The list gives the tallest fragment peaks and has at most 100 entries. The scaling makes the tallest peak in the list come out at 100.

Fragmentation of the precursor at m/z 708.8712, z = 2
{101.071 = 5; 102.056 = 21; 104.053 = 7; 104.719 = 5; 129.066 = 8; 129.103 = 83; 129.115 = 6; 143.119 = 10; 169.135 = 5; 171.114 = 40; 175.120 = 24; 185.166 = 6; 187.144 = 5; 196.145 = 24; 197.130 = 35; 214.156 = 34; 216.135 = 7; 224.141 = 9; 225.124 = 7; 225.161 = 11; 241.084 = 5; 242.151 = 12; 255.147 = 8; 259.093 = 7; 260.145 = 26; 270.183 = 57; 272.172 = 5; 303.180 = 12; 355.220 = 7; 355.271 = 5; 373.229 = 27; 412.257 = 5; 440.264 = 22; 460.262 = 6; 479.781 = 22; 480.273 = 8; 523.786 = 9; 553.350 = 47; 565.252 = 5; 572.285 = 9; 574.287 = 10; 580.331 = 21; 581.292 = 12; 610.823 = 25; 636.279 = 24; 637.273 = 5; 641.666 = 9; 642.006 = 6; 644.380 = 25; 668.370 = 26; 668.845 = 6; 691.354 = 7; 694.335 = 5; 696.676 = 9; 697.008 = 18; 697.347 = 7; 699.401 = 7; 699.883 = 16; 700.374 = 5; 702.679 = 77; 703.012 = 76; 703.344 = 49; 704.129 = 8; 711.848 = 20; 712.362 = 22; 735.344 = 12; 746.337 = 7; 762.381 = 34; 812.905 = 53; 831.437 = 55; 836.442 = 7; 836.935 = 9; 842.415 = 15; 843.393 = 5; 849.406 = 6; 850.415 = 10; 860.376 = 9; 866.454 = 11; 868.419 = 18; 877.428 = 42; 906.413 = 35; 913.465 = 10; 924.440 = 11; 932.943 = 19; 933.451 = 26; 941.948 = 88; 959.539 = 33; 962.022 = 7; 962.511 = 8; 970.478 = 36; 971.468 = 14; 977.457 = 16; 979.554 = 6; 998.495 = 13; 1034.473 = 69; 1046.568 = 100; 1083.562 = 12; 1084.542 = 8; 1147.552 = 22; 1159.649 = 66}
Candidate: VAVLGAGNVAM(ox)DGAR (prob. 99%)
Modified residues: oxidation on M11
Molecular formula: C58H101N19O20S
Mass error: +6.2 ppm
Matched intensity: 20%
Bond coverage: 9 of 14
Protein: Ferredoxin-NADP+ reductase (DEACI_2509, A0A8S0VXP4)
Neutral mass: 1415.728 Da
Fragment ions:
1034.473 y11
270.183 b3
171.114 b2
970.478 y11-CH4SO
906.413 y9
636.279 y6
175.120 y1
1147.552 y12
977.457 y10
842.415 y9-CH4SO
303.180 y3
735.344 y7
1083.562 y12-CH4SO
574.287 y12²⁺
143.119 a2
572.285 y6-CH4SO
104.053 M immonium
129.115 R immonium

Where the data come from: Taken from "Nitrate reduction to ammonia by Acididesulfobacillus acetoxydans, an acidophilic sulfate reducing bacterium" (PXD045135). Sample species: Acididesulfobacillus acetoxydans. Digestion enzyme: trypsin. Setup: Orbitrap Exploris 480, HCD.